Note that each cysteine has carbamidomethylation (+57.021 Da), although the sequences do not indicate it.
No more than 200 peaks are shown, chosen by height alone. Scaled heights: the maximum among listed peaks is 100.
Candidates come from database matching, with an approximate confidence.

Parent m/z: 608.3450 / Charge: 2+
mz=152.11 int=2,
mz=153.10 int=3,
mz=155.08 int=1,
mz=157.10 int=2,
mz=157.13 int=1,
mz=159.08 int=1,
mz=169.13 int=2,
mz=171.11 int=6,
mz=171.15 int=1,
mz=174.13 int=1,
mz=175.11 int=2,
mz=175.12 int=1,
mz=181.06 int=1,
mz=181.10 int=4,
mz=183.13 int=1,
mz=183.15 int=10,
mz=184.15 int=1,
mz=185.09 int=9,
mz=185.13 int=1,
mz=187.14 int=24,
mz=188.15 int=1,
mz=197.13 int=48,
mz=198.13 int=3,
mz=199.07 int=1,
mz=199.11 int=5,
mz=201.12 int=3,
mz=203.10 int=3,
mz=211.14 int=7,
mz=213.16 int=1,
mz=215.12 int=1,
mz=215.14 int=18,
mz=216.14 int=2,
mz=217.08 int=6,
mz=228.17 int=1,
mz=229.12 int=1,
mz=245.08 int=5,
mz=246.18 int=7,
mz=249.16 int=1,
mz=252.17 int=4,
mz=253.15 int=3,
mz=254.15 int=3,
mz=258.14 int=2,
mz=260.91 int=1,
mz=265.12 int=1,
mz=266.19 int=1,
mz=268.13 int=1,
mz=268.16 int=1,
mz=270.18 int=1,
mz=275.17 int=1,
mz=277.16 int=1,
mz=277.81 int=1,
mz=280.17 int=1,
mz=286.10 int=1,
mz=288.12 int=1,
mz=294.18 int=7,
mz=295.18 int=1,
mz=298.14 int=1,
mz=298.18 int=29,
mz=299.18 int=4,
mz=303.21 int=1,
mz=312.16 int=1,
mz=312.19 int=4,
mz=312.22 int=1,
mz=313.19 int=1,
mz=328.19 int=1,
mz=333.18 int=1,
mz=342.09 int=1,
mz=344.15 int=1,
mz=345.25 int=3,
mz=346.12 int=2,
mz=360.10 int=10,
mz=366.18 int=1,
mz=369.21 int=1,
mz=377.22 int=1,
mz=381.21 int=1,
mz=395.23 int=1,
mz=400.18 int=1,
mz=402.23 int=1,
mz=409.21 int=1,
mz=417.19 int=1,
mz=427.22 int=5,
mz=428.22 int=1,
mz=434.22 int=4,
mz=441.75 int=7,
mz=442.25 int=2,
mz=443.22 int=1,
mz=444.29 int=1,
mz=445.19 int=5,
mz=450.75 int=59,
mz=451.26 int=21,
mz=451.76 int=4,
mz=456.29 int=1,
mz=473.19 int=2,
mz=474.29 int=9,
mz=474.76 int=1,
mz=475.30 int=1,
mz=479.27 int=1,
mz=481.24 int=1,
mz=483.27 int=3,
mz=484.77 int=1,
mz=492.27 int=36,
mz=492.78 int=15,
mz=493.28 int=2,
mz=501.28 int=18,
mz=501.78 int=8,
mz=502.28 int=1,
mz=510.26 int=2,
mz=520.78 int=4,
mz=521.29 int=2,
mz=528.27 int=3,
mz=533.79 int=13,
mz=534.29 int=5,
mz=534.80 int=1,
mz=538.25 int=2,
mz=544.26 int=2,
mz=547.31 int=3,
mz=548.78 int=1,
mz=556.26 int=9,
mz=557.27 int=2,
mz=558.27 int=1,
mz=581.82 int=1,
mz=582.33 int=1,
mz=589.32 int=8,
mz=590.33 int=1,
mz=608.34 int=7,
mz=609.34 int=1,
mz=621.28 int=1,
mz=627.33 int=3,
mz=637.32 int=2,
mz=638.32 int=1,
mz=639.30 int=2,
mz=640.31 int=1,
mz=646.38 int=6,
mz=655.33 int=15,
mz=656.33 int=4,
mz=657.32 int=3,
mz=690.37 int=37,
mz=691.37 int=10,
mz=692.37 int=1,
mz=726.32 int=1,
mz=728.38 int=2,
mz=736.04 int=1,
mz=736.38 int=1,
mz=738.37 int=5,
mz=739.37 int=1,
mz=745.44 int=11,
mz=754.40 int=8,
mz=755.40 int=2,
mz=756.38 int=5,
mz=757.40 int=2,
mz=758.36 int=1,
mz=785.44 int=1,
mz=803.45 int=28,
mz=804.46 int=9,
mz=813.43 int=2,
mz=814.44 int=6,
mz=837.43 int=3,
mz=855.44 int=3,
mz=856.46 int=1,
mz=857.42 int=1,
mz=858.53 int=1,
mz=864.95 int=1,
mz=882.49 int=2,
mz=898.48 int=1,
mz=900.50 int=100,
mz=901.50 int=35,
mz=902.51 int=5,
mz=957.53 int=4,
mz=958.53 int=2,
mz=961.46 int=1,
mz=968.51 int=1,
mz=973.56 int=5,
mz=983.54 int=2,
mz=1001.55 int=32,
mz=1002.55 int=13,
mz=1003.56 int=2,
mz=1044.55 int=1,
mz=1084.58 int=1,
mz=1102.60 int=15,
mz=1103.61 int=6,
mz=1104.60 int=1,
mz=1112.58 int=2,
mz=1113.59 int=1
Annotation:
- y2, 246.18
- y3, 345.25
- y4, 474.29
- y5, 589.32
- y6, 690.37
- y7, 803.45
- y7^2, 402.23
- y8, 900.50
- y8^2, 450.75
- y9, 1001.55
- y9^2, 501.28
- y10, 1102.60
- b2, 215.14
- y2-18, 228.17
- y7-18, 785.44
- y8-18, 882.49
- y8-18^2, 441.75
- y9-18, 983.54
- y9-18^2, 492.27
- y10-18, 1084.58
- b2-18, 197.13
- b3-18, 298.18
- b4-18, 395.23
- a2, 187.14
- p^2, 608.34
- internal TP-28, 171.11
- internal TT-28, 175.11
- internal TP-18, 181.10
- internal PL-28, 183.15
- internal TT-18, 185.09
- internal TD-18, 199.07
- internal TP, 199.11
- internal EV-28, 201.12
- internal TT, 203.10
- internal PL, 211.14
- internal TD, 217.08
- internal EV, 229.12
- internal DE, 245.08
- internal TPL-18, 294.18
- internal TPL, 312.19
- internal EVV, 328.19
- internal DEV, 344.15
- internal TDE, 346.12
- internal PLTD, 427.22
- internal TDEV, 445.19
- internal PLTDE, 556.26
- internal PLTDEV, 655.33
- internal PL-28+i, 184.15
- a2+i, 188.15
- b2-18+i, 198.13
- b2+i, 216.14
- internal TPL-18+i, 295.18
- b3-18+i, 299.18
- internal TPL+i, 313.19
- y8-18^2+i, 442.25
- y8^2+i, 451.26
- y8^2+2i, 451.76
- y4+i, 475.30
- y9-18^2+i, 492.78
- y9-18^2+2i, 493.28
- y9^2+i, 501.78
- y9^2+2i, 502.28
- internal PLTDE+i, 557.27
- internal PLTDE+2i, 558.27
- internal PLTDEV+i, 656.33
- y6+i, 691.37
- y6+2i, 692.37
- y7+i, 804.46
- y8+i, 901.50
- y8+2i, 902.51
- y9+i, 1002.55
- y9+2i, 1003.56
- y10+i, 1103.61
Ranked matches:
1. ITTPLTDEVVK [almost certain]
Modified residues: none | Calculated mass: 1214.6758 Da | Mass error: -0.3 ppm | Backbone bonds with an ion: 9 of 10 | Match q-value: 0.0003 | Source protein: C-terminal fumarate hydratase, class I (fumX, O67590) | Neutral mass: 1214.675 Da | Order taken from the database: V10-K11

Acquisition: Sample: Aquifex aeolicus. Enzymatic digestion was performed using trypsin. Instrument = Q Exactive; fragmentation = HCD.